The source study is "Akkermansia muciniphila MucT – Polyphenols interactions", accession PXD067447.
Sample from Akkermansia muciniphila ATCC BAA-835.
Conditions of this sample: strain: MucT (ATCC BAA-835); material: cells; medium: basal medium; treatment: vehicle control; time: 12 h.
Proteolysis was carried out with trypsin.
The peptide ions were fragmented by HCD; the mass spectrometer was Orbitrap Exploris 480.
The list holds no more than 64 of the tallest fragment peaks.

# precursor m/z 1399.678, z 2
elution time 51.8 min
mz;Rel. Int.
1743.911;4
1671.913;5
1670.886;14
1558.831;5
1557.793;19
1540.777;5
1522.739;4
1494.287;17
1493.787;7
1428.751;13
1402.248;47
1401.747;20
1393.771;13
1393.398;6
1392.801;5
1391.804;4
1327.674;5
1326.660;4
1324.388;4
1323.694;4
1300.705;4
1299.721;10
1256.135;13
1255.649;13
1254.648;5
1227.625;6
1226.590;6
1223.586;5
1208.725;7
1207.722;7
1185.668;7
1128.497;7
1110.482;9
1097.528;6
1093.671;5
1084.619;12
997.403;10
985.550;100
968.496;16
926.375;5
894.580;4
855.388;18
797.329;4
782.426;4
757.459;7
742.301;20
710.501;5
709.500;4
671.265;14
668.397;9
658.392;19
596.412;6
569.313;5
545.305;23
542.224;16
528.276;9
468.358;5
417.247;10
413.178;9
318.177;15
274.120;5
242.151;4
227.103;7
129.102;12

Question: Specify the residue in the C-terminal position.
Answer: Lysine (K).

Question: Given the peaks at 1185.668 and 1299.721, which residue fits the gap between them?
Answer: The gap comes to 114.053. The residue that fits is asparagine (N), residue mass 114.043.

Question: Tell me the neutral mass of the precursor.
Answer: Evaluating 2 × (m/z − 1.00728) gives 2797.341 Da.

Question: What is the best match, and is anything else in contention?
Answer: SWPEWEEALLEENTVPMVIQVNGK
Probability correct: 90%
Other candidates: nothing close

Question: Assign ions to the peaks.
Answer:
* 129.102 = y1-H2O
* 227.103 = int PE
* 242.151 = int IQ
* 274.120 = b2
* 318.177 = y3
* 417.247 = y4
* 528.276 = y5-NH3
* 542.224 = int PEWE
* 545.305 = y5
* 569.313 = int PMVIQ
* 658.392 = y6
* 671.265 = int PEWEE
* 742.301 = int PEWEEA
* 757.459 = y7
* 797.329 = b6-H2O
* 926.375 = b7-H2O
* 985.550 = y9
* 997.403 = b8-H2O
* 1084.619 = y10
* 1110.482 = b9-H2O
* 1128.497 = b9
* 1185.668 = y11
* 1223.586 = b10-H2O
* 1299.721 = y12
* 1428.751 = y13
* 1540.777 = y14-NH3
* 1557.793 = y14
* 1670.886 = y15

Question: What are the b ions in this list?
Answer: b2 and b9.